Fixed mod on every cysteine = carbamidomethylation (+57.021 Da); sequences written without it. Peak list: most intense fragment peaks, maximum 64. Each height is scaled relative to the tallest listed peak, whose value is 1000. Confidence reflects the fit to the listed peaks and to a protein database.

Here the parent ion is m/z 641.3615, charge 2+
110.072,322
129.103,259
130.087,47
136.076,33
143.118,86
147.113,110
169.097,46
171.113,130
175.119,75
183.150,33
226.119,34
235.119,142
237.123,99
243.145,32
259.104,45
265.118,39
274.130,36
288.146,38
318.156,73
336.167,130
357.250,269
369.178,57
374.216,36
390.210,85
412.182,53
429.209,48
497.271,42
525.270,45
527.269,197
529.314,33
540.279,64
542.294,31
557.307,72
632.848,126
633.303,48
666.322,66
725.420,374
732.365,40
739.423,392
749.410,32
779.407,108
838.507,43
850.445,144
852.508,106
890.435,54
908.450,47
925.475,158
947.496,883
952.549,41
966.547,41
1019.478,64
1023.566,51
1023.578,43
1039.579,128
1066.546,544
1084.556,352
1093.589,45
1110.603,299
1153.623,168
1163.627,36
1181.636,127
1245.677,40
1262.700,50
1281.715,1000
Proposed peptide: KNSNLPAAEPLK
P(correct): 99%
Chemical formula: C56H96N16O18 | Monoisotopic mass: 1280.7089 Da | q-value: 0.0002
Marked peaks: 1281.715 [parent+]; 725.420 [y7+]; 357.250 [y3+]; 129.103 [y1-H2O+]; 1153.623 [y11+]; 925.475 [b9+]; 1039.579 [y10+]; 632.848 [parent-NH3++]; 147.113 [y1+]; 779.407 [b8-NH3+]; 390.210 [b8-NH3++]; 557.307 [b5+]; 540.279 [b5-NH3+]; 369.178 [int PAAE]; 429.209 [int NSNL]; 908.450 [b9-NH3+]; 130.087 [y1-NH3+]; 838.507 [y8+]; 952.549 [y9+]; 226.119 [b2-NH3+]; 529.314 [a5+]; 243.145 [b2+]

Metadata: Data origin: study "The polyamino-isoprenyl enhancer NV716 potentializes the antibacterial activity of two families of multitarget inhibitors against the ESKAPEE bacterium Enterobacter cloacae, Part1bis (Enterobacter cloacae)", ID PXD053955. Organism: Enterobacter cloacae. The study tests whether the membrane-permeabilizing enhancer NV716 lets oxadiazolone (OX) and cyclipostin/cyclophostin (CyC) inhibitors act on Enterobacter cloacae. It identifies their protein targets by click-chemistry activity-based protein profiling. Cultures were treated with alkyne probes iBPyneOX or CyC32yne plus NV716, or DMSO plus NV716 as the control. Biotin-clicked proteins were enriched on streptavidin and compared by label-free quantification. Conditions of this sample: strain: ATCC 23355; material: cell lysate; extract: streptavidin enrichment of click-labelled proteins. Proteolysis was carried out with trypsin. The peptides were measured on Q Exactive Plus. Fragment m/z values are singly charged equivalents where a charge could be assigned, and as recorded otherwise.